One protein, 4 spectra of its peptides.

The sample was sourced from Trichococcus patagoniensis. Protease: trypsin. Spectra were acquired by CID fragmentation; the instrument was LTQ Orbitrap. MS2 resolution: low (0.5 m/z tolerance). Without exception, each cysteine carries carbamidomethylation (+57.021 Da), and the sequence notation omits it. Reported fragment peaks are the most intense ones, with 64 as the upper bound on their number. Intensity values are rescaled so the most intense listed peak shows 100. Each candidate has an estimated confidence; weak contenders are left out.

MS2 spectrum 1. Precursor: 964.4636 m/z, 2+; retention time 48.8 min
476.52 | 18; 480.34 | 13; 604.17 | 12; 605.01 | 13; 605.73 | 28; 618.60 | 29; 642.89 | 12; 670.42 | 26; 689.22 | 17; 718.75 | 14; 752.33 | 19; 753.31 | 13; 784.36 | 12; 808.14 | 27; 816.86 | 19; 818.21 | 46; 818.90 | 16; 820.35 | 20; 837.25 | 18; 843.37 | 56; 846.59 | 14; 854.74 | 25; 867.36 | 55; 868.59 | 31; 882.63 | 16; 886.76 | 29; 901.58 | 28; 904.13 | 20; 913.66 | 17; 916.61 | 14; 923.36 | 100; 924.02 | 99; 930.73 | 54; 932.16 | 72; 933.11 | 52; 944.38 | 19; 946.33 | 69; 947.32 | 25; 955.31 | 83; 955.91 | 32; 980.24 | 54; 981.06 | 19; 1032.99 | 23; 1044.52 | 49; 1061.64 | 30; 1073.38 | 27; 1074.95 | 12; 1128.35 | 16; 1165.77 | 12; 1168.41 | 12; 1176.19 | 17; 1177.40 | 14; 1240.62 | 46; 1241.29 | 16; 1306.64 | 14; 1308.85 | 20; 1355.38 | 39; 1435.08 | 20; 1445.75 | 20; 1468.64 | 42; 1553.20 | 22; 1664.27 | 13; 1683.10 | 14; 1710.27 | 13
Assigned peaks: b6-H2O 670.42, y6 752.33, b7-NH3 818.21, y7 867.36, parent-H2O(2+) 955.31, y8 980.24, y8 iso1 981.06, b9-NH3 1044.52, b9 1061.64, y10 1240.62, b11-NH3 1306.64, y11 1355.38, y12 1468.64
Putative peptide: QLAM(ox)LDM(ox)ILDFETEAR
Match probability: 0.99
Competing matches: none

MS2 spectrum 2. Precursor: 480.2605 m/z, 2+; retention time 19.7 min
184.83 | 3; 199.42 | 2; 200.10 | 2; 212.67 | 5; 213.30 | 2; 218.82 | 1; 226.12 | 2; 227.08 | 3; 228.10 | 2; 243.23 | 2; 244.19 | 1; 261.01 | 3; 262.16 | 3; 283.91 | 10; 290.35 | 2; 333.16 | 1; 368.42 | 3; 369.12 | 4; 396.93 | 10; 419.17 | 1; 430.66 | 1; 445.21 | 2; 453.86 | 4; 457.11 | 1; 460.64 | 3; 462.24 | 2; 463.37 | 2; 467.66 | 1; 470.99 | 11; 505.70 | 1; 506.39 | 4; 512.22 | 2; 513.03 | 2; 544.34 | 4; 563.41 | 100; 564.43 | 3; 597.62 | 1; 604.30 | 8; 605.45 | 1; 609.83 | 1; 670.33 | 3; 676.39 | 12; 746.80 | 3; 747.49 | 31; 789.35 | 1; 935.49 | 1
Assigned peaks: b3 283.91, y2 290.35, parent-H2O(2+) 470.99, y4 506.39, y5 563.41, y5 iso1 564.43, b7 670.33, y6 676.39, y7 747.49
Putative peptide: VLALGSEDR
Match probability: 0.99
Competing matches: none

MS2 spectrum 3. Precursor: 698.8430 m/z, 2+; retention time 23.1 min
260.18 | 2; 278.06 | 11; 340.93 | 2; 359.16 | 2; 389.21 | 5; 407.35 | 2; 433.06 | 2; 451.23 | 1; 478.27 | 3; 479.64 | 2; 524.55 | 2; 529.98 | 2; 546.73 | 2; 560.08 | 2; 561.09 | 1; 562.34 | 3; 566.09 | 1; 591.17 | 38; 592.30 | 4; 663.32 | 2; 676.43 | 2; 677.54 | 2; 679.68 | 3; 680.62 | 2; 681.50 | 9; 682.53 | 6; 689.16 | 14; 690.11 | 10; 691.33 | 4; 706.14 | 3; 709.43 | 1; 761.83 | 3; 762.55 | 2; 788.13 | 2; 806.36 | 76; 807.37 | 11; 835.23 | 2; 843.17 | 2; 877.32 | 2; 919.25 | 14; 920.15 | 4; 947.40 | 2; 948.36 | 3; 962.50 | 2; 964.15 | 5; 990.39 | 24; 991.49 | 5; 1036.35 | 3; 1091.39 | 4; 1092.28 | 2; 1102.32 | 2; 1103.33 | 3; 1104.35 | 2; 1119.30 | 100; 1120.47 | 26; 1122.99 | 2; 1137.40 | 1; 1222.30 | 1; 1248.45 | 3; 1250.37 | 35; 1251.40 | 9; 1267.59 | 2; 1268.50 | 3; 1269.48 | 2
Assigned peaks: y2 278.06, y3-H2O 389.21, b3 433.06, y4 478.27, b4 562.34, y5 591.17, y5 iso1 592.30, y6-NH3 689.16, y6 706.14, b6-H2O 788.13, b6 806.36, b6 iso1 807.37, b7 919.25, b7 iso1 920.15, y8 964.15, b8 990.39, b8 iso1 991.49, a9 1091.39, y9-NH3 1103.33, y9-NH3 iso1 1104.35, b9 1119.30, b10 1250.37, b10 iso1 1251.40
Putative peptide: YIREEDLAEMK
Match probability: 0.99
Competing matches: none

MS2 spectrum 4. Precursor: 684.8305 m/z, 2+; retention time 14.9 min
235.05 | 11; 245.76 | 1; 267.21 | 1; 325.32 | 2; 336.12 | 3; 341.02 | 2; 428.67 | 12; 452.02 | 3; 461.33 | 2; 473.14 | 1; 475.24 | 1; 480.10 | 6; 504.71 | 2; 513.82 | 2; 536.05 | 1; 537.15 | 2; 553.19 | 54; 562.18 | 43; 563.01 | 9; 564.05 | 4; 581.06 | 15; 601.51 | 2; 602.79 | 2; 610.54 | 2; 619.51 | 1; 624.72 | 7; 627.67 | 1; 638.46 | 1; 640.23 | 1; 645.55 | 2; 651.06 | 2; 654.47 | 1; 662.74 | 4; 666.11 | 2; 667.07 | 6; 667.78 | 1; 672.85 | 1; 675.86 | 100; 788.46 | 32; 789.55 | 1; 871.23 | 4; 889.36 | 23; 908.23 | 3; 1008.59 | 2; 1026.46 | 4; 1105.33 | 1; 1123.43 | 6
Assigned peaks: a4 452.02, y4 461.33, b4 480.10, y9-H2O(2+) 504.71, y9(2+) 513.82, a5 or y10-H2O(2+) 553.19, y10(2+) 562.18, b5 581.06, parent-H2O(2+) 675.86, y7 788.46, y7 iso1 789.55, y8-H2O 871.23, y8 889.36, b8 908.23, y9-H2O 1008.59, y9 1026.46, y10 1123.43
Putative peptide: MNPHTPMVTGQR
Match probability: 0.99
Competing matches: none

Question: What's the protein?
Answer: V-type ATP synthase alpha chain (atpA, A0A2T5IRF4).

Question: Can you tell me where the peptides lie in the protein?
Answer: MNPHTPMVTGQR (203-214), VLALGSEDR (372-380), QLAMLDMILDFETEAR (518-533), YIREEDLAEMK (561-571).

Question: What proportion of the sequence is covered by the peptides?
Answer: Residues covered: 48; residues in the protein: 594; coverage: 8%.